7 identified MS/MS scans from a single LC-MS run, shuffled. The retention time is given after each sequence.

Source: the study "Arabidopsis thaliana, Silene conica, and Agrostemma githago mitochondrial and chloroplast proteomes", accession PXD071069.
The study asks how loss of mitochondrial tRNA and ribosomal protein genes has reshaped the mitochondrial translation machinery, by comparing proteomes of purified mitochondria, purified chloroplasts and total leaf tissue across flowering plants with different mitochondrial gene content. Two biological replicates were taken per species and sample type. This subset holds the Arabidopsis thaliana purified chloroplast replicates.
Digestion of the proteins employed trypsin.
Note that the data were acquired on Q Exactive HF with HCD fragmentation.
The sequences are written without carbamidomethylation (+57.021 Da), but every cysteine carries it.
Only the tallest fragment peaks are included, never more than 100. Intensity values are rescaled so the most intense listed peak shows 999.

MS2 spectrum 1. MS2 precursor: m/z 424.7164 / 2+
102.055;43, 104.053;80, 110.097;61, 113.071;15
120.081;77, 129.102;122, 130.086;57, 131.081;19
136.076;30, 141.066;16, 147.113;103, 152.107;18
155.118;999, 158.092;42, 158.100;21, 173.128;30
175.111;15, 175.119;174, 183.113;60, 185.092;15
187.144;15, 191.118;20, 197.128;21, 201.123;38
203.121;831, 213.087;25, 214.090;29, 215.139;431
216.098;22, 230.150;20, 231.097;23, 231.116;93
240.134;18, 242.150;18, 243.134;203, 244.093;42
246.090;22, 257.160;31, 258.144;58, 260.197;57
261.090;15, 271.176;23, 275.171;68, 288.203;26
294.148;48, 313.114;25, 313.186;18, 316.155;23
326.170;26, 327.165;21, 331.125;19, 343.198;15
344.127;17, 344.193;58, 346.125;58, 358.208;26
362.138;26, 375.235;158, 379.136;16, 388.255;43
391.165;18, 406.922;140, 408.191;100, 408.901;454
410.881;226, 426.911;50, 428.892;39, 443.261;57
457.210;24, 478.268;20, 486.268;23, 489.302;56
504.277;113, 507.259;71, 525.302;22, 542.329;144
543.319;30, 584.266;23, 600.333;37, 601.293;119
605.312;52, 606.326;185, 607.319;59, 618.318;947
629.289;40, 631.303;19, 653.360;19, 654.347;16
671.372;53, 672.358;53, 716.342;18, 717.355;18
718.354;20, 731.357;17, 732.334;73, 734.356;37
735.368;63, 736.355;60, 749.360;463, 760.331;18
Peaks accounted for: y1 (175.119) | y2 (288.203) | y3 (375.235) | y4 (504.277) | y5 (618.318) | y6 (749.360) | b2 (231.116) | y1-NH3 (158.092) | y2-NH3 (271.176) | y3-NH3 (358.208) | y4-H2O (486.268) | y5-NH3 (601.293) | y6-NH3 (732.334) | a2 (203.121) | int(NES-H2O) (313.114) | int(NES) (331.125) | imm E (102.055) | imm M (104.053)
Plausible peptides:
1. VMNESLR (confidence 99%)
RT: 17.6 min

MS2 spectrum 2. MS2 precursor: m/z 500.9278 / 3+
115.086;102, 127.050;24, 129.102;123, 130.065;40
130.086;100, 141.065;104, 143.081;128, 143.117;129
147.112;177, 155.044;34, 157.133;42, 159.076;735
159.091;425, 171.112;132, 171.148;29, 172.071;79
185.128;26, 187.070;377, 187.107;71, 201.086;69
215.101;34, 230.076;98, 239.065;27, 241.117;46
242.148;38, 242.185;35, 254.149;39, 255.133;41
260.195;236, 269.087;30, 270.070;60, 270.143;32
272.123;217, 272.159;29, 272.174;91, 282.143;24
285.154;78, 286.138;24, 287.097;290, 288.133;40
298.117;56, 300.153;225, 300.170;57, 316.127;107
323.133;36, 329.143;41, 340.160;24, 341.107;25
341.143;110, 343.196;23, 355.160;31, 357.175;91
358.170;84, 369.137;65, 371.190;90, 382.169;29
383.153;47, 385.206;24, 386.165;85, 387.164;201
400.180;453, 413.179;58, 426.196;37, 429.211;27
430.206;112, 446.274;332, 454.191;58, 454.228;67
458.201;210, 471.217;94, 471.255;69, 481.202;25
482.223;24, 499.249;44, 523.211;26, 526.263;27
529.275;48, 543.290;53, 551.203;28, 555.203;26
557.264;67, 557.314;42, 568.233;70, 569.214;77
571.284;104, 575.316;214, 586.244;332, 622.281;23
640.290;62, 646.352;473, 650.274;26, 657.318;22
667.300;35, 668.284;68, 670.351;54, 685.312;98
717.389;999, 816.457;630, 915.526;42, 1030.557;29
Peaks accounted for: y1 (147.112) | y2 (260.195) | y3 (446.274) | y4 (575.316) | y5 (646.352) | y6 (717.389) | y7 (816.457) | y8 (915.526) | y9 (1030.557) | b2 (187.070) | b3 (300.153) | b4 (357.175) | b5 (471.217) | b6 (586.244) | b7 (685.312) | y1-H2O (129.102) | y1-NH3 (130.086) | y2-H2O (242.185) | b3-H2O (282.143) | b5-NH3 (454.191) | b6-H2O (568.233) | b6-NH3 (569.214) | b7-H2O (667.300) | b7-NH3 (668.284) | a2 (159.076) | a3 (272.159) | a7 (657.318) | int(AA-CO) (115.086) | int(AA) (143.081) | int(LG-CO) (143.117) | int(AL-CO) (157.133) | int(LG) (171.112) | int(GN) (172.071) | int(AL) (185.128) | int(DV-CO) (187.107) | int(AE) (201.086) | int(DV) (215.101) | int(ND) (230.076) | int(ALG) (242.148) | int(AAE) (272.123) | int(WL-CO) (272.174) | int(LGN) (285.154) | int(GND) (287.097) | int(EW-CO) (288.133) | int(EW-H2O) (298.117) | int(WL) (300.170) | int(EW) (316.127) | int(NDV) (329.143) | int(VAAE) (371.190) | int(DVVA) (385.206) | int(GNDV) (386.165) | int(AEW) (387.164) | int(LGND) (400.180) | int(EWL) (429.211) | int(AAEW) (458.201) | imm W (159.091)
Plausible peptides:
1. DALGNDVVAAEWLK (confidence 99%)
RT: 113.8 min

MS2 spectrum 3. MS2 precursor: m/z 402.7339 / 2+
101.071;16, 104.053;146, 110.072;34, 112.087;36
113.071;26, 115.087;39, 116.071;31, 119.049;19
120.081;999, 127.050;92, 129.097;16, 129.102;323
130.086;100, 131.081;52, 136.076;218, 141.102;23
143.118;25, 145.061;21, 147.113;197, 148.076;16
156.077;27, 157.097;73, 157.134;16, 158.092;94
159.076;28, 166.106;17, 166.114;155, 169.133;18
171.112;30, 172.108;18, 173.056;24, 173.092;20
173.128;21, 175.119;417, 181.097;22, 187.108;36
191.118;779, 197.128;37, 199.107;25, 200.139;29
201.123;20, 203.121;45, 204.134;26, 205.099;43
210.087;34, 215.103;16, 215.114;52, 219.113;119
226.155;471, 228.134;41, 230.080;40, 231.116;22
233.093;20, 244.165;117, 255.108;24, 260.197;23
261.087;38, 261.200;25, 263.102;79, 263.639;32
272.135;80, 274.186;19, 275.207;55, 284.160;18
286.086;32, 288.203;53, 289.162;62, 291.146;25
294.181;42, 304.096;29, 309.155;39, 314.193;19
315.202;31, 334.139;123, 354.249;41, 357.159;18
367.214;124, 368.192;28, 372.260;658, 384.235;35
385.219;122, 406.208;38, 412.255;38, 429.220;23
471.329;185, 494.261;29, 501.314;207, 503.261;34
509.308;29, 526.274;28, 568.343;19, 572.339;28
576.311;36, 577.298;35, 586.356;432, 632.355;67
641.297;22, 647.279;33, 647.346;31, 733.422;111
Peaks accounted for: y1 (147.113) | y2 (275.207) | y3 (372.260) | y4 (471.329) | y5 (586.356) | y6 (733.422) | y6++ (367.214) | b2 (219.113) | b3 (334.139) | y1-H2O (129.102) | y1-NH3 (130.086) | y3-H2O (354.249) | y5-H2O (568.343) | a2 (191.118) | int(VP-CO) (169.133) | int(DV-CO) (187.108) | int(VP) (197.128) | int(DV) (215.103) | int(PK) (226.155) | int(FD) (263.102) | imm F (120.081)
Plausible peptides:
1. AFDVPKK (confidence 99%)
RT: 20.8 min

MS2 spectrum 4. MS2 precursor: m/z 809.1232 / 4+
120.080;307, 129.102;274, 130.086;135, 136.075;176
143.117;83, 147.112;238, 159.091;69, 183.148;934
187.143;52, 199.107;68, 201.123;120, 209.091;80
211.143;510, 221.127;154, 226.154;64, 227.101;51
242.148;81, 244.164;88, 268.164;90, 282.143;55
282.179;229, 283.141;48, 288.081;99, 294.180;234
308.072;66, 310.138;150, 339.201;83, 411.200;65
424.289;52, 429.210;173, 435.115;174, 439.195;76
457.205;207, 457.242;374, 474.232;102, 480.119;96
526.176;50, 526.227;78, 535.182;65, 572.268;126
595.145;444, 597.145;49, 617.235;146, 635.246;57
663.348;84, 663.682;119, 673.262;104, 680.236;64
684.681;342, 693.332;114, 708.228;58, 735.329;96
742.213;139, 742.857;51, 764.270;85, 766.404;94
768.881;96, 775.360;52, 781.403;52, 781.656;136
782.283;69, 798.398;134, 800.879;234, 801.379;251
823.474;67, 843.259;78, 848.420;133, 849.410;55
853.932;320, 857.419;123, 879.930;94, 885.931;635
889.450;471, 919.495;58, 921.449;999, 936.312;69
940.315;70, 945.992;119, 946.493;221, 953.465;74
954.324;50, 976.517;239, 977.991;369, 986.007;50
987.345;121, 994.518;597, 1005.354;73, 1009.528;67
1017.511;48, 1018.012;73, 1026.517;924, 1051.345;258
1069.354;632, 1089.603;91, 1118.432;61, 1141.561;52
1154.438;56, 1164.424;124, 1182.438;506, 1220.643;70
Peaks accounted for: y1 (147.112) | y2 (294.180) | y3 (457.242) | y4 (572.268) | y5 (735.329) | y6 (848.420) | y10++ (693.332) | y12++ (800.879) | y13++ (857.419) | y14++ (885.931) | y15++ (921.449) | y16++ (977.991) | y17++ (1026.517) | y17+++ (684.681) | b2 (227.101) | b5 (635.246) | b6 (782.283) | b8 (954.324) | b9 (1069.354) | b10 (1182.438) | y1-H2O (129.102) | y1-NH3 (130.086) | y12-CH4SO++ (768.881) | y14-CH4SO++ (853.932) | y15-CH4SO++ (889.450) | y16-CH4SO++ (945.992) | y17-CH4SO++ (994.518) | y17-H2O++ (1017.511) | y17-NH3++ (1018.012) | b2-H2O (209.091) | b3-H2O (310.138) | b4-H2O (457.205) | b5-H2O (617.235) | b6-H2O (764.270) | b8-H2O (936.312) | b9-CH4SO (1005.354) | b9-H2O (1051.345) | b10-H2O (1164.424) | a2 (199.107) | a10 (1154.438) | int(IP-CO) (183.148) | int(LS) (201.123) | int(IP) (211.143) | int(LAG) (242.148) | int(PLA) (282.179) | int(GDD) (288.081) | int(CM(ox)) (308.072) | int(PLAG) (339.201) | int(M(ox)GDD) (435.115) | int(CM(ox)GD) (480.119) | imm F (120.080) | imm Y (136.075) | y12++ isotope (801.379) | y16-CH4SO++ isotope (946.493)
Plausible peptides:
1. EPTFCM(ox)GDDIPLAGLSQRPHM(ox)LYDYFK (confidence 99%)
RT: 119.6 min

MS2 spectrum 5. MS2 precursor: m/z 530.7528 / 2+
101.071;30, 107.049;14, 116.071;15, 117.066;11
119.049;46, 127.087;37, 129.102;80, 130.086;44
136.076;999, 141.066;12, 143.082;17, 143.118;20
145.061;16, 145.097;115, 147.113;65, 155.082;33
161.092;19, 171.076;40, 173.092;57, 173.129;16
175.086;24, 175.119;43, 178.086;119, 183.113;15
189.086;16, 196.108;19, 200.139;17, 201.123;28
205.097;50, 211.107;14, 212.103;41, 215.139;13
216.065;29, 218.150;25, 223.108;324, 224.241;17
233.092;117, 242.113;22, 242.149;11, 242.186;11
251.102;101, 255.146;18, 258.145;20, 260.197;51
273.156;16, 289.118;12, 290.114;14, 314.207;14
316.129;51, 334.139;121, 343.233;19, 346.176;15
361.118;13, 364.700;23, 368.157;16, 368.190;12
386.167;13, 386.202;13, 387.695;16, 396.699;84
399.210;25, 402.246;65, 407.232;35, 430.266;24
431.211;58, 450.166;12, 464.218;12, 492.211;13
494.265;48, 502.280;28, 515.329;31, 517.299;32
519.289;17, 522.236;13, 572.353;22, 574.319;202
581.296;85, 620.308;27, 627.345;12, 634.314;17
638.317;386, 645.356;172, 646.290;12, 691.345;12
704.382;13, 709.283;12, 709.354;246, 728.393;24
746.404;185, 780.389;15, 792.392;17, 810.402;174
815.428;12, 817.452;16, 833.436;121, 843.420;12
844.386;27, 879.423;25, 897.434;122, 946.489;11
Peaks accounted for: y1 (147.113) | y2 (260.197) | y3 (407.232) | y4 (494.265) | y5 (581.296) | y6 (638.317) | y7 (709.354) | y8 (810.402) | y9 (897.434) | b2 (251.102) | y1-H2O (129.102) | y1-NH3 (130.086) | y2-H2O (242.186) | y3-CH4SO (343.233) | y4-CH4SO (430.266) | y5-CH4SO (517.299) | y6-CH4SO (574.319) | y6-H2O (620.308) | y7-CH4SO (645.356) | y7-H2O (691.345) | y7-H2O++ (346.176) | y8-CH4SO (746.404) | y8-H2O (792.392) | y8-H2O++ (396.699) | y9-CH4SO (833.436) | y9-H2O (879.423) | b2-H2O (233.092) | b3-H2O (334.139) | a2 (223.108) | precursor-NH3++ (522.236) | int(GS-CO) (117.066) | int(GS) (145.061) | int(TA-CO) (145.097) | int(TA-H2O) (155.082) | int(ST-CO) (161.092) | int(ST-H2O) (171.076) | int(TA) (173.092) | int(ST) (189.086) | imm Y (136.076)
Plausible peptides:
1. YSTAGSSM(ox)LK (confidence 99%)
RT: 13.7 min

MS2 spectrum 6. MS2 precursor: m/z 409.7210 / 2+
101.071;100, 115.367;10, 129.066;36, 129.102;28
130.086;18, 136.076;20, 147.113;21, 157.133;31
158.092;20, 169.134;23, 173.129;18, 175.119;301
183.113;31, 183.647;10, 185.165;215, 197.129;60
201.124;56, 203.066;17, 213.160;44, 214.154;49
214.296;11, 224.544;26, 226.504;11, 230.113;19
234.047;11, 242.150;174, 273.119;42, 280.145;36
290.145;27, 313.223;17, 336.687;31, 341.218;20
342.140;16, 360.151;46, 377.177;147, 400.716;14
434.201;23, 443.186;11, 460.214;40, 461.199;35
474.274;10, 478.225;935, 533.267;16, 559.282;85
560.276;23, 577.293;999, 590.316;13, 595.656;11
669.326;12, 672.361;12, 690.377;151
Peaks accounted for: y1 (175.119) | y2 (290.145) | y3 (377.177) | y4 (478.225) | y5 (577.293) | y6 (690.377) | b2 (129.066) | b3 (242.150) | b4 (341.218) | y1-NH3 (158.092) | y2-NH3 (273.119) | y3-NH3 (360.151) | y4-H2O (460.214) | y4-NH3 (461.199) | y5-H2O (559.282) | y5-H2O++ (280.145) | y6-H2O (672.361) | y6-H2O++ (336.687) | a2 (101.071) | a3 (214.154) | a4 (313.223) | precursor-H2O++ (400.716) | int(VT-CO) (173.129) | int(VT-H2O) (183.113) | int(IV-CO) (185.165) | int(VT) (201.124) | int(SD) (203.066) | int(IV) (213.160)
Plausible peptides:
1. GAIVTSDR (confidence 99%)
RT: 11.2 min

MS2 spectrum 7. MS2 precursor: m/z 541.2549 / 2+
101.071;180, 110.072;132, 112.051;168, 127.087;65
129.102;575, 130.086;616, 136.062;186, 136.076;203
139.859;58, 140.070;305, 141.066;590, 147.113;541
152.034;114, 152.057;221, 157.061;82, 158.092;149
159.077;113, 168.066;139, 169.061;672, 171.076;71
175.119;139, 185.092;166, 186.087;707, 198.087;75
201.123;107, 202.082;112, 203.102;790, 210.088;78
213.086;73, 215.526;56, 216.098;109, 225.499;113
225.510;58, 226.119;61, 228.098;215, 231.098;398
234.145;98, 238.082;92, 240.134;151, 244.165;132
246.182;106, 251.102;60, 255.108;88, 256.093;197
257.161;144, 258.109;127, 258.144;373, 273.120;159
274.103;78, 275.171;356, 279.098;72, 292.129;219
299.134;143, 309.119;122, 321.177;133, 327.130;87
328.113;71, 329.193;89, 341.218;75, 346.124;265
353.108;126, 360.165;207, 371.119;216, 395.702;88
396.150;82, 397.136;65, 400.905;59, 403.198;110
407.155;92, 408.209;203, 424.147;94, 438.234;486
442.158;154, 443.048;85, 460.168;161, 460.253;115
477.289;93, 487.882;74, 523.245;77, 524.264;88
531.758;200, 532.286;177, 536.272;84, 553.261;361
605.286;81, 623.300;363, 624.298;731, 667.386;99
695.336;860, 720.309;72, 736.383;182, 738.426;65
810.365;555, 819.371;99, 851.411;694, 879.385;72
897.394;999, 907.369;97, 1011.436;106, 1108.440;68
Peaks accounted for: y1 (147.113) | y2 (234.145) | y3 (321.177) | y4 (408.209) | y5 (536.272) | y6 (623.300) | y7 (736.383) | y8 (851.411) | b2 (231.098) | b3 (346.124) | y1-H2O (129.102) | y1-NH3 (130.086) | y6-H2O (605.286) | b2-H2O (213.086) | b3-H2O (328.113) | a2 (203.102) | imm Q (101.071)
Plausible peptides:
1. TEDLSQSSSK (confidence 99%)
RT: 7.9 min